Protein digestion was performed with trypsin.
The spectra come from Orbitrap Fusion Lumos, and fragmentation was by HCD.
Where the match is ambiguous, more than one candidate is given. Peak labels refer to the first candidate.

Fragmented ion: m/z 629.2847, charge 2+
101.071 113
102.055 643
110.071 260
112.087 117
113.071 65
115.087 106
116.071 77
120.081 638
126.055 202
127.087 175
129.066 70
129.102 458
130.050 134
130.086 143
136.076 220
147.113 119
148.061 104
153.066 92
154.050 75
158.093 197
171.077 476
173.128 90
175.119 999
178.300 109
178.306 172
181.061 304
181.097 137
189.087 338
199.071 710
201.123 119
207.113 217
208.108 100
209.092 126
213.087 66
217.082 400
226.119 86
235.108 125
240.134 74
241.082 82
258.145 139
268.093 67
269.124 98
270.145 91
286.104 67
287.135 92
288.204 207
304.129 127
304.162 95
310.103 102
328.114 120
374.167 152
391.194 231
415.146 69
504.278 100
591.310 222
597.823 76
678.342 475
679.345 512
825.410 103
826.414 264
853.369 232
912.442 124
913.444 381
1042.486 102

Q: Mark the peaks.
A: 175.119: y1, 304.162: y2, 391.194: y3, 504.278: y4, 591.310: y5, 678.342: y6, 825.410: y7, 912.442: y8, 217.082: b2, 158.093: y1-NH3, 287.135: y2-NH3, 374.167: y3-NH3, 199.071: b2-H2O, 328.114: b3-H2O, 415.146: b4-H2O, 102.055: a1, 189.087: a2, 173.128: int. SI-CO, 201.123: int. SI, 207.113: int. SF-CO, 235.108: int. SF, 112.087: immonium R-NH3, 120.081: immonium F

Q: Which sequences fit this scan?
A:
* ESESFSSISER: 0.99